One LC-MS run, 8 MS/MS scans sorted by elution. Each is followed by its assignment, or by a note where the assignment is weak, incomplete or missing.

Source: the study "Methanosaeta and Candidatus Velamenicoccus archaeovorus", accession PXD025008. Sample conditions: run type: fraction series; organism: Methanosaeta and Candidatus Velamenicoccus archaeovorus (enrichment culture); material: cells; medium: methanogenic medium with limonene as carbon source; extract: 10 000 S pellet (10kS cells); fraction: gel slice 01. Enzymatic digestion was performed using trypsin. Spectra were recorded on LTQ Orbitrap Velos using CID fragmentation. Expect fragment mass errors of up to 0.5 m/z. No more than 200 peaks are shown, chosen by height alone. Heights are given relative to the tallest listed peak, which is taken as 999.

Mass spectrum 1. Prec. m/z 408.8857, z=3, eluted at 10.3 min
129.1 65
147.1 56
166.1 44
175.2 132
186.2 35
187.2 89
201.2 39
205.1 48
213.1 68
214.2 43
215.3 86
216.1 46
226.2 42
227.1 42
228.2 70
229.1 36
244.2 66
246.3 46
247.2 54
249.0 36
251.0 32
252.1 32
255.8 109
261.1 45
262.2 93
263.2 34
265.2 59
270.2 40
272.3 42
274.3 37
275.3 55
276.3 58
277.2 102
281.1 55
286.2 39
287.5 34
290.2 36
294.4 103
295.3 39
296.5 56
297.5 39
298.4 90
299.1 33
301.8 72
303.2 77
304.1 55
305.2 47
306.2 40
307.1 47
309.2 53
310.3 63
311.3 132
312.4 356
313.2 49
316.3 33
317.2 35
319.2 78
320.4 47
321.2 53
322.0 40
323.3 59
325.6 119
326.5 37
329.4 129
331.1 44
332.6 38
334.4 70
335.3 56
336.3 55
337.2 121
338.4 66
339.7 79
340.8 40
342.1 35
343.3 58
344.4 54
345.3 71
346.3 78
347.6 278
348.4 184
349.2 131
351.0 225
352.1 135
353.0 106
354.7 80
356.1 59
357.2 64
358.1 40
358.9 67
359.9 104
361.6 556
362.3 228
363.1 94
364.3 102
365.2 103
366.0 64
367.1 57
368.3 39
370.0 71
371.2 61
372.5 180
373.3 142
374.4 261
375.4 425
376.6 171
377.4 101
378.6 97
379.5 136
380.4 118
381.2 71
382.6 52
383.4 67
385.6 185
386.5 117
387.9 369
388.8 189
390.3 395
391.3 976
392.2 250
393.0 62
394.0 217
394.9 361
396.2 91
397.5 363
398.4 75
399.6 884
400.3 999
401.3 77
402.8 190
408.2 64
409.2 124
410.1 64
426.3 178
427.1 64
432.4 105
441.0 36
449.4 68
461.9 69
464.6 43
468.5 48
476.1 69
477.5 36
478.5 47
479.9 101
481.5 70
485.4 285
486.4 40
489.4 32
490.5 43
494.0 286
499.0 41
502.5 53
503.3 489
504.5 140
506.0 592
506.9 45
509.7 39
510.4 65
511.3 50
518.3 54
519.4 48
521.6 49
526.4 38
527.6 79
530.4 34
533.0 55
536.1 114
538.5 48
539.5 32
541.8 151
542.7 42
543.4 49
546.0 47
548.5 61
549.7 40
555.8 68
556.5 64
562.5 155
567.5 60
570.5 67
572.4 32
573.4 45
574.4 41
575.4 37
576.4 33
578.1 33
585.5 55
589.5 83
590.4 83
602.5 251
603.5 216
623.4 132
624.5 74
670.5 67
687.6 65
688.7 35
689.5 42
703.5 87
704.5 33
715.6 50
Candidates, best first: {"THRDIVEAQR": "firm"}
Fragment matches: 175.2 (y1), 255.8 (b4^2), 312.4 (b5^2), 361.6 (b6^2), 374.4 (y3), 375.4 (y9^3), 426.3 (b7^2), 494.0 (y8^2), 503.3 (y4), 504.5 (y4 13C), 562.5 (y9^2), 602.5 (y5), 623.4 (b5)

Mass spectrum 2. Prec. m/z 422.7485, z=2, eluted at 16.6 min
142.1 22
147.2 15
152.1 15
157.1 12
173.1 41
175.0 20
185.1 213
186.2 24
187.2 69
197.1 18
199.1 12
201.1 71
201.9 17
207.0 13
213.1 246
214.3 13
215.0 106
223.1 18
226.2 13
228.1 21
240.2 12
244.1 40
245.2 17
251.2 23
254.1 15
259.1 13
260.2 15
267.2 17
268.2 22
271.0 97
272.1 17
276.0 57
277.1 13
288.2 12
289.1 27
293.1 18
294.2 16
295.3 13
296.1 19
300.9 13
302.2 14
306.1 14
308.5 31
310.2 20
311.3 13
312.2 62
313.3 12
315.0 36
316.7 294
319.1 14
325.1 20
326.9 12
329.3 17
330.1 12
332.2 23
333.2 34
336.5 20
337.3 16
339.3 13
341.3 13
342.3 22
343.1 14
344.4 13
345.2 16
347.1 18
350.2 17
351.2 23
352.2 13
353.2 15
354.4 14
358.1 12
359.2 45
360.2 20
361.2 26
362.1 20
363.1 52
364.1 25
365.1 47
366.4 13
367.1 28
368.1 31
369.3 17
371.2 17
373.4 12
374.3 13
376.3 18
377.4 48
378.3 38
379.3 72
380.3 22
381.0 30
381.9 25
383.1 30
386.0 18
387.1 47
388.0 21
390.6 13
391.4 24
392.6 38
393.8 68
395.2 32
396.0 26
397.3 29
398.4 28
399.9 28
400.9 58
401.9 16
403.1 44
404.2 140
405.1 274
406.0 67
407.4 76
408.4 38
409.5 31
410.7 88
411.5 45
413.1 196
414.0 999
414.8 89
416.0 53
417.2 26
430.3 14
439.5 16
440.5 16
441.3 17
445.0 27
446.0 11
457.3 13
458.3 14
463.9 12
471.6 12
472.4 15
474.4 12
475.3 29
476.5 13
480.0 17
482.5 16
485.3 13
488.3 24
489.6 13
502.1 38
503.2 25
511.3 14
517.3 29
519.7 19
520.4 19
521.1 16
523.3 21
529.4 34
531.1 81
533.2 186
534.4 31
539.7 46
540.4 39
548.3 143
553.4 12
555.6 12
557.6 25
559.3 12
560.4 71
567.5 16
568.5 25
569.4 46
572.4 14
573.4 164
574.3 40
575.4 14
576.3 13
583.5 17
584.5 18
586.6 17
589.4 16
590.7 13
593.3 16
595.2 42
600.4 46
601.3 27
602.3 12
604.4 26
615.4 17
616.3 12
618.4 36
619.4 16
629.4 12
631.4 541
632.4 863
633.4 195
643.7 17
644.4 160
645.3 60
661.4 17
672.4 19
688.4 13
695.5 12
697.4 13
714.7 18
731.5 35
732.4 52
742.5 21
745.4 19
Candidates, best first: {"LVVQETR": "good"}
Fragment matches: 175.0 (y1), 185.1 (a2), 213.1 (b2), 312.2 (b3), 316.7 (y5^2), 405.1 (y3), 406.0 (y3 13C), 414.0 (parent-18^2), 533.2 (y4), 534.4 (y4 13C), 632.4 (y5), 633.4 (y5 13C)

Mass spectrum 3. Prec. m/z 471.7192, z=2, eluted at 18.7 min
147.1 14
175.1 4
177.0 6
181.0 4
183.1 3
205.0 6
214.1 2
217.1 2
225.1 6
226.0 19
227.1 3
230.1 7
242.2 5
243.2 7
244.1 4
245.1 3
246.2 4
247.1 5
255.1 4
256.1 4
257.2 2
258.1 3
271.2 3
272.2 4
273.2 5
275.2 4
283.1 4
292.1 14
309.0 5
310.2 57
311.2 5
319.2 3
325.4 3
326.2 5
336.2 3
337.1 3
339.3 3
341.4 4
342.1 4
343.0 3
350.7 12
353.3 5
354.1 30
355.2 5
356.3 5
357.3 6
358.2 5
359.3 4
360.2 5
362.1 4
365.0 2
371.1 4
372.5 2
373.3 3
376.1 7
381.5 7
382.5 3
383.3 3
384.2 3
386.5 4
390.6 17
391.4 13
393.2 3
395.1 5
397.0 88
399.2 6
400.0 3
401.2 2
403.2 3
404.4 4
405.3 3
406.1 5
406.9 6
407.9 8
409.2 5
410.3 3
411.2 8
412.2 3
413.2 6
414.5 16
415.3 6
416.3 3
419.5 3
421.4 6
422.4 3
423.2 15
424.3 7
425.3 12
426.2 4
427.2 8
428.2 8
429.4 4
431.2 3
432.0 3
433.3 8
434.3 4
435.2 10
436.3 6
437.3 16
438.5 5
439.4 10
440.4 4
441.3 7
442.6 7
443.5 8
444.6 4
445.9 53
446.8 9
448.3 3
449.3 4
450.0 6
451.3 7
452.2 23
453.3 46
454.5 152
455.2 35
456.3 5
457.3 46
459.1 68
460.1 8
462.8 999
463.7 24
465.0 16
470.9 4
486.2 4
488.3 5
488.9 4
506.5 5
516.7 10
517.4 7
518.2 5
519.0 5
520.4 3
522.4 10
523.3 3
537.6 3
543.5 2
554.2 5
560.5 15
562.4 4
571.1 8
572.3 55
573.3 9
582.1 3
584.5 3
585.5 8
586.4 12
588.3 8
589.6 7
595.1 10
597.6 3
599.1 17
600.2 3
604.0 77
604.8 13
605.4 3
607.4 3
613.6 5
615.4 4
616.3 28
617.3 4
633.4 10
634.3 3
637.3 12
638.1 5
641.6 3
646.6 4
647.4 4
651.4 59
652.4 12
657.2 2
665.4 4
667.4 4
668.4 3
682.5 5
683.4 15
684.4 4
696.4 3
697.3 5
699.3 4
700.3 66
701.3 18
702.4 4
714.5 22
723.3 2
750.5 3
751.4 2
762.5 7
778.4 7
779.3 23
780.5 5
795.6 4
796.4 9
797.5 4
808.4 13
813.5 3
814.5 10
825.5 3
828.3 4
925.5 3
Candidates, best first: {"QNQDFYK": "good"}
Fragment matches: 310.2 (y2), 354.1 (b3-17), 355.2 (b3-17 13C), 457.3 (y3), 462.8 (parent-18^2), 572.3 (y4), 573.3 (y4 13C), 616.3 (b5-17), 617.3 (b5-17 13C), 700.3 (y5), 701.3 (y5 13C), 779.3 (b6-17), 780.5 (b6-17 13C)

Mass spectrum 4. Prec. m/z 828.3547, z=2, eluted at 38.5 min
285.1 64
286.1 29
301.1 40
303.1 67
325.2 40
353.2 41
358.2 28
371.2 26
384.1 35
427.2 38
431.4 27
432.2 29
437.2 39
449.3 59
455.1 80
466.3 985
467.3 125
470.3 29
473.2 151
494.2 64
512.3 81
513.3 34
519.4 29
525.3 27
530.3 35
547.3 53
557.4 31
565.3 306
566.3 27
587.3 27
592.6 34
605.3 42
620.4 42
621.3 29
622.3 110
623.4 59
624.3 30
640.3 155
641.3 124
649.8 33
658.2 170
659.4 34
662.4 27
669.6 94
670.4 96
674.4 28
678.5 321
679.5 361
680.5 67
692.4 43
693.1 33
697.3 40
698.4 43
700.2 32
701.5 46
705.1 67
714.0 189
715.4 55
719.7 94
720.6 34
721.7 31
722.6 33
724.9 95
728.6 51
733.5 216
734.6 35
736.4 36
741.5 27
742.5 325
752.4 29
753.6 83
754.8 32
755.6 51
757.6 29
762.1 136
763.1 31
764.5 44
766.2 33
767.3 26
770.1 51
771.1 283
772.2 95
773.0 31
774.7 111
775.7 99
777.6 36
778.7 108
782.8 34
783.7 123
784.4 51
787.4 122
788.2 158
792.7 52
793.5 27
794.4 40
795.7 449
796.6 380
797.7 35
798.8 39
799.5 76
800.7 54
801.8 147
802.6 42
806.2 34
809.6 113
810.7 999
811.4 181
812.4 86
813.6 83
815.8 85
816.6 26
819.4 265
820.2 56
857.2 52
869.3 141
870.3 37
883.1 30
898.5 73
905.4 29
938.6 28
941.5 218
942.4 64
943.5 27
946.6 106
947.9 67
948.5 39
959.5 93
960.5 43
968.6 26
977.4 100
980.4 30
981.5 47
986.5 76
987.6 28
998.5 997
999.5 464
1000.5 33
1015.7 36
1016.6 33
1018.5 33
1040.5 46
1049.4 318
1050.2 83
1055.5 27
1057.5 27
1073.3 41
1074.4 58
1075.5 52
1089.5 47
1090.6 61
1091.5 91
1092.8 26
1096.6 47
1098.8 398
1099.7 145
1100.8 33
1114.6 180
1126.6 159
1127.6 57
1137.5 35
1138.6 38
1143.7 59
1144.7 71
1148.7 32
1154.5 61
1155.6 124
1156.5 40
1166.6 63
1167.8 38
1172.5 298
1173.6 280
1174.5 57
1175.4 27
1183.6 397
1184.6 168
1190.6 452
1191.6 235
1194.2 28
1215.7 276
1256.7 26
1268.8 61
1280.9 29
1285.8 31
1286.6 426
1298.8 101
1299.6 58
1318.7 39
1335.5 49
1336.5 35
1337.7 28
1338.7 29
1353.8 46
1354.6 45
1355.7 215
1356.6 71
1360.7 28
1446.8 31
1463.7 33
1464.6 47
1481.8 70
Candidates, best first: {"AGKNWLEM[Oxidation]EDQM[Oxidation]TA": "fair"}
Fragment matches: 353.2 (b4-18), 371.2 (b4), 466.3 (y4), 467.3 (y4 13C), 557.4 (b5), 670.4 (b6), 733.5 (b12^2), 799.5 (b7), 819.4 (parent-18^2), 946.6 (b8), 1057.5 (b9-18), 1172.5 (b10-18), 1190.6 (b10), 1191.6 (b10 13C)

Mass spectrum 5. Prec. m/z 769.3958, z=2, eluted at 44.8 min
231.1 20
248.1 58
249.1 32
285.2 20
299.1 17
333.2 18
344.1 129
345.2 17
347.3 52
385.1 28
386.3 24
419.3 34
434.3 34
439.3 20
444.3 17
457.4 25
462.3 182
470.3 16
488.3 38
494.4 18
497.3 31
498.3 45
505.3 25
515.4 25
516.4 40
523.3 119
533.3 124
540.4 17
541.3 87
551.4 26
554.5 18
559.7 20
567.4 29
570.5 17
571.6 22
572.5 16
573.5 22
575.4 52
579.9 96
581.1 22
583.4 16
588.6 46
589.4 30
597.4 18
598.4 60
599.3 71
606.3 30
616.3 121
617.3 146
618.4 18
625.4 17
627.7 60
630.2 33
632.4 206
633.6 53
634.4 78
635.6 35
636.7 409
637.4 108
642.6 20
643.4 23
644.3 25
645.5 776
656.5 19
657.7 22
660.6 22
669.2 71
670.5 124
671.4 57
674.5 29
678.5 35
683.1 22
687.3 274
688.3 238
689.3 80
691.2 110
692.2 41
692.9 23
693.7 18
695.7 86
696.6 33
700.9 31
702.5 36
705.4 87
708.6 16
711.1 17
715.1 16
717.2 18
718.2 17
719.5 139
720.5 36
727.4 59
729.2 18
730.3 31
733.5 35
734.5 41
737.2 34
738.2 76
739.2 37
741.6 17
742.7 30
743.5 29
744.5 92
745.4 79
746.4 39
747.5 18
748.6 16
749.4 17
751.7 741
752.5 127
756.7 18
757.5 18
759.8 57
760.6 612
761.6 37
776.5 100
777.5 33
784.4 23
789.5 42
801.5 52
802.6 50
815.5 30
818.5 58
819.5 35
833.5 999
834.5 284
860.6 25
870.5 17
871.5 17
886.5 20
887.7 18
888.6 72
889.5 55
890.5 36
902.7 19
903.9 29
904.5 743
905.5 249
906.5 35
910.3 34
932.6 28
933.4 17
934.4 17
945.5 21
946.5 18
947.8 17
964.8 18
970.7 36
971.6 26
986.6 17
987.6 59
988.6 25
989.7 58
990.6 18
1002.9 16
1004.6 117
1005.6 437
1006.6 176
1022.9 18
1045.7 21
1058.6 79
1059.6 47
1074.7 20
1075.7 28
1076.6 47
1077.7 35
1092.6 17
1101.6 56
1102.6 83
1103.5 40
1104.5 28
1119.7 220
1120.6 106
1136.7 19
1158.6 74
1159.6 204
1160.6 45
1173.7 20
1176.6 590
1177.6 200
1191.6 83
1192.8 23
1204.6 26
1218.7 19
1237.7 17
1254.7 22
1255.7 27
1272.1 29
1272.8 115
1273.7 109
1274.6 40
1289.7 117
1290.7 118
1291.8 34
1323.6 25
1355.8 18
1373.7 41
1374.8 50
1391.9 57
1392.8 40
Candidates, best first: {"KFAADGEKETQSVK": "good"}
Fragment matches: 347.3 (b3), 505.3 (a5), 515.4 (b5-18), 516.4 (b5-17), 533.3 (b5), 691.2 (y6), 692.2 (y6 13C), 705.4 (y13^2), 719.5 (b7), 720.5 (b7 13C), 760.6 (parent-18^2), 801.5 (y7-18), 987.6 (y9-18), 1005.6 (y9), 1006.6 (y9 13C), 1102.6 (y10-18), 1191.6 (y11), 1373.7 (b13-18)

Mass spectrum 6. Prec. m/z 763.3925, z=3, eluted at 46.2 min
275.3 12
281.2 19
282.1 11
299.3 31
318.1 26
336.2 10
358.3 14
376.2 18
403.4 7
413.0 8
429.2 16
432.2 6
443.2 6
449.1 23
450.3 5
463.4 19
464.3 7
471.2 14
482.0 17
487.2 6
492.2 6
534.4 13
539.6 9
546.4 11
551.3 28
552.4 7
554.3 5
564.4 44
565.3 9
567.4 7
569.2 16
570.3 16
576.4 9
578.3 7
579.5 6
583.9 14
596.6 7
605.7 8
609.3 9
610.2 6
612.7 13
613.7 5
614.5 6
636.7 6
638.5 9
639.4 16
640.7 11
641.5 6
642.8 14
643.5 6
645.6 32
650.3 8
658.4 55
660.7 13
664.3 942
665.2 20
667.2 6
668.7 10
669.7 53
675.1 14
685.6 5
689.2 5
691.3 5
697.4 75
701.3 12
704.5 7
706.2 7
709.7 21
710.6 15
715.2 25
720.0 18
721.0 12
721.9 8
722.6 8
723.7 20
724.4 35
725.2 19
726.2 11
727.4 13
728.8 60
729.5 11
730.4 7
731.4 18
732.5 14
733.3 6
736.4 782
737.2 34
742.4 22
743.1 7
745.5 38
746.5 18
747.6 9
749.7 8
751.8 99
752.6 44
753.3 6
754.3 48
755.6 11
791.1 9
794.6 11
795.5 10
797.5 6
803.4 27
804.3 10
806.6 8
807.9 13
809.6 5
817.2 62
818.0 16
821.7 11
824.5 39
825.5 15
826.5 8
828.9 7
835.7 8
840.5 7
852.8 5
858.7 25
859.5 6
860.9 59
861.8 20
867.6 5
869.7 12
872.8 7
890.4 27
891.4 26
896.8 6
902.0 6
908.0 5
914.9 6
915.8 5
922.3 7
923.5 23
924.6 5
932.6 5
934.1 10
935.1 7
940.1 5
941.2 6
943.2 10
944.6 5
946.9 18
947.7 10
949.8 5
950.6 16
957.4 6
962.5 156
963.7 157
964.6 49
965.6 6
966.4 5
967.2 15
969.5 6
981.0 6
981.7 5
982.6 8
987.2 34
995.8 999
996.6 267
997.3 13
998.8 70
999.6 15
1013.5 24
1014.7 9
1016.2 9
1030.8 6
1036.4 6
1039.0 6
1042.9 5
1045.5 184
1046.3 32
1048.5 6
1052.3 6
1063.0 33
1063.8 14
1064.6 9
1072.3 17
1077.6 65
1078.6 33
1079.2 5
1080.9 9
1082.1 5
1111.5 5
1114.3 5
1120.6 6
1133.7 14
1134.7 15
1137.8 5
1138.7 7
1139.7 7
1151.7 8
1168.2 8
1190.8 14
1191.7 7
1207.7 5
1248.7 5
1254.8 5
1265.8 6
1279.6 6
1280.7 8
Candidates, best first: not identified

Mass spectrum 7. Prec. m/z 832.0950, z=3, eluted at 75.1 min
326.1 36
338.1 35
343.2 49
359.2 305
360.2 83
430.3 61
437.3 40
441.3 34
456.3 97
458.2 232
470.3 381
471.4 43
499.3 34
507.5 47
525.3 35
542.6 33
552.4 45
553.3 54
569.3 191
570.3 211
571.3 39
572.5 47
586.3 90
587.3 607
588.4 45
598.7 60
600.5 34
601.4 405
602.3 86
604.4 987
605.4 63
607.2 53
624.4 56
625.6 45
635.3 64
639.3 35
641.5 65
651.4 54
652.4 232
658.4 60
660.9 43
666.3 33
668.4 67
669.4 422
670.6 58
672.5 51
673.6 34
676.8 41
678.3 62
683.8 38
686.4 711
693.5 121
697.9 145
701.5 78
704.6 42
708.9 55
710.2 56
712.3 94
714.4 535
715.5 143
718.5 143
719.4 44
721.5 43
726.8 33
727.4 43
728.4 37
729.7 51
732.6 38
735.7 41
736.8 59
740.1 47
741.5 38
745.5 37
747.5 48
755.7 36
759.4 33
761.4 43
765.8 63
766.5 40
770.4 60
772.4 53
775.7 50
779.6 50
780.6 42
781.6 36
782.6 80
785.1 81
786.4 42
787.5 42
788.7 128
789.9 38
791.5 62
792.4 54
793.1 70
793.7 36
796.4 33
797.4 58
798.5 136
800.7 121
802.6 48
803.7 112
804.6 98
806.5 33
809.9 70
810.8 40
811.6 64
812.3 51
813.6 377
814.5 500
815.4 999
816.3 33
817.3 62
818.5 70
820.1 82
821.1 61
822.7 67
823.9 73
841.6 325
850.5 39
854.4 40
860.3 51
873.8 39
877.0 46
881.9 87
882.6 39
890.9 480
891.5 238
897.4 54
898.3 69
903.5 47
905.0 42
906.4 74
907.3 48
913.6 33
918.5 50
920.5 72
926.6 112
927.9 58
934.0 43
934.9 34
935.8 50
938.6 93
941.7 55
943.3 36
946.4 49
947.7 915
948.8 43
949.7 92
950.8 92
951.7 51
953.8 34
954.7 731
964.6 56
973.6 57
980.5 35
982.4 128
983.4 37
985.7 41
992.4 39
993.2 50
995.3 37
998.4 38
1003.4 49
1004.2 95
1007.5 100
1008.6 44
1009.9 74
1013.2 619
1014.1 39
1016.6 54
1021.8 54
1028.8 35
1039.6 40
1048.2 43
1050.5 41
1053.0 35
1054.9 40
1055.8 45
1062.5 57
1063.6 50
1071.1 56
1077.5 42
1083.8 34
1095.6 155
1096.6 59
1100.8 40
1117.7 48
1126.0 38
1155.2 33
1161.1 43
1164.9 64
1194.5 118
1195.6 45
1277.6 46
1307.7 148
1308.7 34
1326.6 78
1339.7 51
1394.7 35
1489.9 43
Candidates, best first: {"NSGQTVPSYDDIYQLVIMPVVR": "good"}
Fragment matches: 359.2 (a4), 470.3 (y4), 471.4 (y4 13C), 569.3 (b6-18), 570.3 (b6-17), 571.3 (b6-17 13C), 587.3 (b6), 588.4 (b6 13C), 601.4 (y5), 602.3 (y5 13C), 712.3 (b13-18^2 or b13-17^2), 714.4 (y6), 715.5 (y6 13C), 785.1 (b14^2), 813.6 (y7), 841.6 (b15^2), 881.9 (b16-18^2), 890.9 (b16^2), 926.6 (y8), 938.6 (b17-18^2), 947.7 (b17^2), 954.7 (y16^2), 1004.2 (y17^2 or b18-18^2), 1013.2 (b18^2), 1277.6 (b12)

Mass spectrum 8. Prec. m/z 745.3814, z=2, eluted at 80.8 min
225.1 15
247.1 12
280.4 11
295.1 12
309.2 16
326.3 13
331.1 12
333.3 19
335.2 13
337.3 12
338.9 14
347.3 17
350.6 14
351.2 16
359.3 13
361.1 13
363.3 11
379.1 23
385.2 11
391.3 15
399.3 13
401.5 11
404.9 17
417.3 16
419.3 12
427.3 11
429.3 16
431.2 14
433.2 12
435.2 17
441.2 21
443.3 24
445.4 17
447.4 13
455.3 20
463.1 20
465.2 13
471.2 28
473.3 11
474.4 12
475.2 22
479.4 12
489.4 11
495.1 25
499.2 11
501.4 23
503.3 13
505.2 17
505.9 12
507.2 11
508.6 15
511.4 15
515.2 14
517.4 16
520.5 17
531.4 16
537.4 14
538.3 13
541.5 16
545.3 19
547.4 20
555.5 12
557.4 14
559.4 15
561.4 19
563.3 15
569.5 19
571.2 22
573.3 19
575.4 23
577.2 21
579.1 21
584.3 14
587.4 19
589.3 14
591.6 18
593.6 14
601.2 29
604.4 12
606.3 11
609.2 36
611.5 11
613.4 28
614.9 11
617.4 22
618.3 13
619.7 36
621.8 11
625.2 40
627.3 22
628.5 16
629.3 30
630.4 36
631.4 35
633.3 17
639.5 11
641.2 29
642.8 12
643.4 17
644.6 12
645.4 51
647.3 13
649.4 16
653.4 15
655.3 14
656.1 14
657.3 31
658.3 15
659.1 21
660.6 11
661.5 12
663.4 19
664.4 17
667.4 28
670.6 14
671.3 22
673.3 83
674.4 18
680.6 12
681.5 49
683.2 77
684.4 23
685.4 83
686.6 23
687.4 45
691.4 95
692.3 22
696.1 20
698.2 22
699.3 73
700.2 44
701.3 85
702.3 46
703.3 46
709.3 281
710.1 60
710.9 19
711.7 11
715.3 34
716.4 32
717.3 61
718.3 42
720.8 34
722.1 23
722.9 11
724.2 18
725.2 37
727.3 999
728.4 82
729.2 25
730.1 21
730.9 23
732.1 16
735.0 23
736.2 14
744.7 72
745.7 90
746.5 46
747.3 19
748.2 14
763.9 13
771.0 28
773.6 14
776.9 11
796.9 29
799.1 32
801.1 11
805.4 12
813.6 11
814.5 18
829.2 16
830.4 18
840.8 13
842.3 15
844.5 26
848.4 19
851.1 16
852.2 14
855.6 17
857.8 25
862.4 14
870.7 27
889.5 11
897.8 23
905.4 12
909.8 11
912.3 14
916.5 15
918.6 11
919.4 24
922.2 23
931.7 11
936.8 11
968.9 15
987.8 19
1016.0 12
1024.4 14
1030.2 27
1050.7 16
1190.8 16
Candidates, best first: no confident match